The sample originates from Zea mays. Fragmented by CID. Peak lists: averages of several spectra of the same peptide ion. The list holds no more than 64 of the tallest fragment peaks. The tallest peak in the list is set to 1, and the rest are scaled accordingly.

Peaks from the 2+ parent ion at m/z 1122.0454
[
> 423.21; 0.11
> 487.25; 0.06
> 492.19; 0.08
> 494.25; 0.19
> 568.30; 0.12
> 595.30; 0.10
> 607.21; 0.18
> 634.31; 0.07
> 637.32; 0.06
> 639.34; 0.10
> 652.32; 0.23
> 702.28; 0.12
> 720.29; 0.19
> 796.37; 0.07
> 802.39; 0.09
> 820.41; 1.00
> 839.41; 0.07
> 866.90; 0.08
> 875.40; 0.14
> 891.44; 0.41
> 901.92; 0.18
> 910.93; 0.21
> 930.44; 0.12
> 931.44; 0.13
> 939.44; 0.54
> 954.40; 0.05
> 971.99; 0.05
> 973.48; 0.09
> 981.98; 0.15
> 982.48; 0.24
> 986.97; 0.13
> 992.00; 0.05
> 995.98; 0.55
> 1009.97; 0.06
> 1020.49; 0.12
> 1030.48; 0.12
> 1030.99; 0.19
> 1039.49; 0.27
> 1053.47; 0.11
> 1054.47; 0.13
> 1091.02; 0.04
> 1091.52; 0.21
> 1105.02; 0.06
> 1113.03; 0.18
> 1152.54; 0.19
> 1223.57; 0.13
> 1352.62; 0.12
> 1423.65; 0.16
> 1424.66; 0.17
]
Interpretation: C[Carbamidomethyl]TVMDLPHVVAEAPAGTAGLSF
Estimated confidence: confident, 99%
Formula: C98H155N25O31S2
Monoisotopic mass: 2242.0762 Da
Protein match: TRIBOA-glucoside O-methyltransferase BX7 (BX7, B1P123)
Protein positions: 244-265
Order taken from the database: C1-M4, P7-H8, P14-A15
Assigned peaks:
[
> 423.21; 0.11 [?]
> 487.25; 0.06 [?]
> 492.19; 0.08 [b4]
> 494.25; 0.19 [y5]
> 568.30; 0.12 [?]
> 595.30; 0.10 [y6]
> 607.21; 0.18 [b5]
> 634.31; 0.07 [y7-H2O]
> 637.32; 0.06 [?]
> 639.34; 0.10 [?]
> 652.32; 0.23 [y7]
> 702.28; 0.12 [b6-H2O]
> 720.29; 0.19 [b6]
> 796.37; 0.07 [b15++]
> 802.39; 0.09 [y9-H2O]
> 820.41; 1.00 [y9]
> 839.41; 0.07 [?]
> 866.90; 0.08 [?]
> 875.40; 0.14 [b17++]
> 891.44; 0.41 [y10]
> 901.92; 0.18 [b18-H2O++]
> 910.93; 0.21 [b18++]
> 930.44; 0.12 [b19-H2O++]
> 931.44; 0.13 [?]
> 939.44; 0.54 [b19++]
> 954.40; 0.05 [b8]
> 971.99; 0.05 [?]
> 973.48; 0.09 [?]
> 981.98; 0.15 [?]
> 982.48; 0.24 [y20-H2O++]
> 986.97; 0.13 [b20-H2O++]
> 992.00; 0.05 [?]
> 995.98; 0.55 [b20++]
> 1009.97; 0.06 [?]
> 1020.49; 0.12 [y11]
> 1030.48; 0.12 [b21-H2O++]
> 1030.99; 0.19 [b21-H2O++ M+1]
> 1039.49; 0.27 [b21++]
> 1053.47; 0.11 [b9]
> 1054.47; 0.13 [b9 M+1]
> 1091.02; 0.04 [?]
> 1091.52; 0.21 [y12]
> 1105.02; 0.06 [?]
> 1113.03; 0.18 [p-H2O++]
> 1152.54; 0.19 [b10]
> 1223.57; 0.13 [b11]
> 1352.62; 0.12 [b12]
> 1423.65; 0.16 [b13]
> 1424.66; 0.17 [b13 M+1]
]